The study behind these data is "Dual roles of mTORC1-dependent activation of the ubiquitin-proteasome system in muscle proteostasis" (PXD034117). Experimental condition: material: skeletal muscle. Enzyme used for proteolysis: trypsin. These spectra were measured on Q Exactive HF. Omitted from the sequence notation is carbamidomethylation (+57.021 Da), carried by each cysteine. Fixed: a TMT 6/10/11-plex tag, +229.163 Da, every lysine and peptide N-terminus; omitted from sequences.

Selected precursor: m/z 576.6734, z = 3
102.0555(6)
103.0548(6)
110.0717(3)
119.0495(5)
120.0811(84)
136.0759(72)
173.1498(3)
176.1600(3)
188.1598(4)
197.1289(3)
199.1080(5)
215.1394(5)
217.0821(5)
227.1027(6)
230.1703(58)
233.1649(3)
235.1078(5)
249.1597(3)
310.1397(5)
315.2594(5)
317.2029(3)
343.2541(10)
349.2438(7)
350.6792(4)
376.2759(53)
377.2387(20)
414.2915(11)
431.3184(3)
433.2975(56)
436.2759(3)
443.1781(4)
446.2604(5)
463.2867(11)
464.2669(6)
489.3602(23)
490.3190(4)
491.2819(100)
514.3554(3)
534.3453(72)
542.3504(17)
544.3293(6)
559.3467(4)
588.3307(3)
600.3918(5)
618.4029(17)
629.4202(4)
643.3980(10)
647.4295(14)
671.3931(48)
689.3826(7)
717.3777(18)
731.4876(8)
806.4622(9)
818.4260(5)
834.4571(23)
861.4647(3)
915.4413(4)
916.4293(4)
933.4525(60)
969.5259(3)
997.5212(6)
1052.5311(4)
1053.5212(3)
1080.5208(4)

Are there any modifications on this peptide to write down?
No, none.

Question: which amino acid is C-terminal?
Lysine, written K.

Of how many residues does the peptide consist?
Number of residues: 10.

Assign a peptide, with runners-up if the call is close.
IAQEYYLELK
Confidence: 99%

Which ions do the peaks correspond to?
376.2759 [y1]; 489.3602 [y2]; 618.4029 [y3]; 731.4876 [y4]; 343.2541 [b1]; 414.2915 [b2]; 542.3504 [b3]; 671.3931 [b4]; 834.4571 [b5]; 997.5212 [b6]; 600.3918 [y3-18]; 315.2594 [a1]; 514.3554 [a3]; 643.3980 [a4]; 806.4622 [a5]; 969.5259 [a6]; 102.0555 [imm. E]; 136.0759 [imm. Y]; 230.1703 [intact tag]
Probable co-eluting peptide: FNPETDFLTGK, charge 3, m/z 576.32; its peaks: 433.2975 [y2]; 491.2819 [b2]; 534.3453 [y3]; 588.3307 [b3]; 647.4295 [y4]; 717.3777 [b4]; 818.4260 [b5]; 933.4525 [b6]; 1080.5208 [b7]